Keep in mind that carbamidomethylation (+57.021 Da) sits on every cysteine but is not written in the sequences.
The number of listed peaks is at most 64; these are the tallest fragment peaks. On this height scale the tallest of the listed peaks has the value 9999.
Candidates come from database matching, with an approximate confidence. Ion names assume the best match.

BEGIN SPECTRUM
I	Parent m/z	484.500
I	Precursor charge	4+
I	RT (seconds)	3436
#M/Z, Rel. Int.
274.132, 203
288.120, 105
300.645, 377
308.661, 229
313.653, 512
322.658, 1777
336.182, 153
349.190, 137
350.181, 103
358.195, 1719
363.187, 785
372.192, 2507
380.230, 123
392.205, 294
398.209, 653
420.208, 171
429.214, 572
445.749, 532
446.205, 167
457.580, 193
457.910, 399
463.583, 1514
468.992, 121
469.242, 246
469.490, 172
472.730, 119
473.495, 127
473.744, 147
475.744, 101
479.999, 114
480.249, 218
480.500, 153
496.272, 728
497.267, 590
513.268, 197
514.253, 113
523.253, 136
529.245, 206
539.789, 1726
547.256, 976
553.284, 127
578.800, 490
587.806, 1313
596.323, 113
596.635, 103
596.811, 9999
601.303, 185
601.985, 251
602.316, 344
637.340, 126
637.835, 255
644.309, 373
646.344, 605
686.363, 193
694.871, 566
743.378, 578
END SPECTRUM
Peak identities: y7²⁺ 380.230, y8²⁺ +M 445.749, y9²⁺ +T 496.272, y10²⁺ +S 539.789, y11²⁺ +N 596.811, y11³⁺ 398.209, y12²⁺ +V 646.344, y13²⁺ +P 694.871, y13³⁺ 463.583, y14³⁺ +T 497.267, y17³⁺ +KGE 601.985, b4 446.205, b5 +T 547.256, b5²⁺ 274.132, b6 +P 644.309, b6²⁺ 322.658, b7 +V 743.378, b7²⁺ 372.192, b8²⁺ +N 429.214, b9²⁺ +S 472.730, b10²⁺ +T 523.253, y11-H2O²⁺ 587.806, y12-H2O²⁺ 637.340, y12-NH3²⁺ 637.835, y13-NH3²⁺ 686.363, b5-H2O 529.245, b6-H2O²⁺ 313.653, b7-H2O²⁺ 363.187, b8-H2O²⁺ 420.208, b10-H2O²⁺ 514.253, precursor-H2O⁴⁺ 479.999, precursor-NH3⁴⁺ 480.249, int(GET) 288.120, precursor-NH3⁴⁺ iso1 480.500, y17³⁺ iso1 602.316
Proposed sequence: MKGETPVNSTMSIGQARK
Reliability: confident
Mods: none | Formula: C79H139N25O27S2 | Monoisotopic mass: 1933.9714 Da | Explained intensity: 84% | Bonds covered: 9 of 17 | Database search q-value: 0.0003 | Protein match: Guanine nucleotide-binding protein G(I)/G(S)/G(O) subunit gamma-3 (Gng3, P63216) | Protein's organism: Mus musculus | Observed mass: 1933.971 Da

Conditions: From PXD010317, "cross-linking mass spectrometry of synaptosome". The biological material was derived from Mus musculus. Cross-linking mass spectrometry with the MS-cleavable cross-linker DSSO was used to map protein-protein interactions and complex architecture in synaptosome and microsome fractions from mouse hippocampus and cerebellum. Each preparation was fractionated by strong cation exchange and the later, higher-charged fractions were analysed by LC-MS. Sample details: run type: fraction series; strain: C57BL/6; material: hippocampus; extract: synaptosome fraction; treatment: DSSO cross-linking; fraction: SCX fraction 19. Enzyme used for proteolysis: trypsin. The instrument in this experiment was LTQ Orbitrap Elite; ions were fragmented by CID.